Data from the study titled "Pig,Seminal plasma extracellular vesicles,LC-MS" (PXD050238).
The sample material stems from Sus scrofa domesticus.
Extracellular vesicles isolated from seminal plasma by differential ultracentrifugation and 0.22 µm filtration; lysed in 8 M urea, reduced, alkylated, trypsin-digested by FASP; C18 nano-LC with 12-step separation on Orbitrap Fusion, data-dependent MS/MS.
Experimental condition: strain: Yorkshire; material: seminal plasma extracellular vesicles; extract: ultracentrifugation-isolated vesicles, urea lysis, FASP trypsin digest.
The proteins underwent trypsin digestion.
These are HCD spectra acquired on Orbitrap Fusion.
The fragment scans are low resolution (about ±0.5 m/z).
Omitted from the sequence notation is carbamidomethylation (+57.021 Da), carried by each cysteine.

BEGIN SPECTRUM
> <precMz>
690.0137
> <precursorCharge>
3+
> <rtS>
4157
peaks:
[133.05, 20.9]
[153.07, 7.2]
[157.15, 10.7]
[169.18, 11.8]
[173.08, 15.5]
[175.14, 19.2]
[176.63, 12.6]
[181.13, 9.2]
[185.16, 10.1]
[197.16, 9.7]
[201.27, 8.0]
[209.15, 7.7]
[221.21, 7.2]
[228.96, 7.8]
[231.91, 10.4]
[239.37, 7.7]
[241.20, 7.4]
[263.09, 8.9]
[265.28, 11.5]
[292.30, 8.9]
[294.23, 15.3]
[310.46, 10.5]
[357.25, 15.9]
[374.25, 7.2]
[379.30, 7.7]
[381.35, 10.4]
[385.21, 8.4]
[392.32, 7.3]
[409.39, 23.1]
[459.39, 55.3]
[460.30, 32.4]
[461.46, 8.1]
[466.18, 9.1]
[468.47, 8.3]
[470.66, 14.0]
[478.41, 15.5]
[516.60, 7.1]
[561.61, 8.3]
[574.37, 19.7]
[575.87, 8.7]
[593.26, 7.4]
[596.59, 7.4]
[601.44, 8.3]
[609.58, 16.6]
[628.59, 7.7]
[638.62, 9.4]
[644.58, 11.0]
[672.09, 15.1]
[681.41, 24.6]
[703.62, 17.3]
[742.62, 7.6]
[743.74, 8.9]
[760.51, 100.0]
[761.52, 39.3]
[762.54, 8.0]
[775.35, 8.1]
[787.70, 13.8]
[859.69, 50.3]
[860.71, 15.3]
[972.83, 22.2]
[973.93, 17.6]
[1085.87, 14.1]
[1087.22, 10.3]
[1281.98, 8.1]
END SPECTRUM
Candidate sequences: {"(-17.03)-QPLSSMCPVIIVGEDGQVR": "high, 99%"}
Monoisotopic mass: 2067.0129 Da; Precursor mass error: +3.1 ppm; Matched intensity: 49%; Backbone bonds with an ion: 12 of 18; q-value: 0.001
Marked peaks:
175.14,y1
209.15,b2
392.32,b4-NH3
409.39,b4
459.39,y4
468.47,a5
574.37,y5
593.26,y11^2
596.59,b11-H2O^2
609.58,b6-H2O
703.62,y6
742.62,y7-H2O
760.51,y7
761.52,y7 13C
859.69,y8
860.71,y8 13C
972.83,y9
973.93,y9 13C
1085.87,y10
1281.98,y12